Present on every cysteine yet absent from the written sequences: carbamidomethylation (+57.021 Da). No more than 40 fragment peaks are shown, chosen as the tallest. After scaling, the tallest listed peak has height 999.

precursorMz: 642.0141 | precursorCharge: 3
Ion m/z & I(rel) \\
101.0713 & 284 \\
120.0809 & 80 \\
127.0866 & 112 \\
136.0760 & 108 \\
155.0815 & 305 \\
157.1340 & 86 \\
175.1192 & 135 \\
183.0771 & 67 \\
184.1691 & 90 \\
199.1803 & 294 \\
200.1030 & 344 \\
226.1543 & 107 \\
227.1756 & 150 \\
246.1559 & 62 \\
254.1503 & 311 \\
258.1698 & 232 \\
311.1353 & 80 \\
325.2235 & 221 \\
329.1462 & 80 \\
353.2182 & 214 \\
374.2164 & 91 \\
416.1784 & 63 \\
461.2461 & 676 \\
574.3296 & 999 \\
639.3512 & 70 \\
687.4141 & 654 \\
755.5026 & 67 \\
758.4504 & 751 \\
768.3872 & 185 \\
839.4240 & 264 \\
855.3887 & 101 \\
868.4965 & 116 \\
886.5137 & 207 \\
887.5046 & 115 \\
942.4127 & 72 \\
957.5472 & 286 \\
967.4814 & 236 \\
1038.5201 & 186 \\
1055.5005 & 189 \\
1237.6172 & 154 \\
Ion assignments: {"175.1192": "y1+ +R", "246.1559": "y2+ +A", "374.2164": "y3+ +Q", "461.2461": "y4+ +S", "574.3296": "y5+ +L", "687.4141": "y6+ +I", "758.4504": "y7+ +A", "886.5137": "y8+ +Q", "957.5472": "y9+ +A", "155.0815": "b2+ +GP", "254.1503": "b3+ +V", "353.2182": "b4+ +V", "639.3512": "b7+ +SAQ", "768.3872": "b8+ +E", "839.4240": "b9+ +A", "967.4814": "b10+ +Q", "1038.5201": "b11+ +A", "1237.6172": "b13+ +QA", "868.4965": "y8-H2O+", "127.0866": "a2+", "226.1543": "a3+", "325.2235": "a4+", "199.1803": "int(IL-CO)", "200.1030": "int(AQ)", "227.1756": "int(IL)", "311.1353": "int(AQE-H2O)", "329.1462": "int(AQE)", "416.1784": "int(SAQE)", "101.0713": "imm(Q)"}
Peptide: GPVVSAQEAQAQAILSQAR
Certainty: 99%
Other contenders: none in contention
Modified residues: none
Precursor error: +1.6 ppm
Share of listed intensity explained: 86%
Bond coverage: 15 of 18
Observed mass: 1923.020 Da
Order not fixed by the main ion series: G1-P2, S5-Q7

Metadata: The origin of the sample is Danio rerio. The sample: material: larval heads. The protease here was trypsin. For these measurements the instrument was Q Exactive. The software merged each recognised isotope cluster into one peak at charge 1.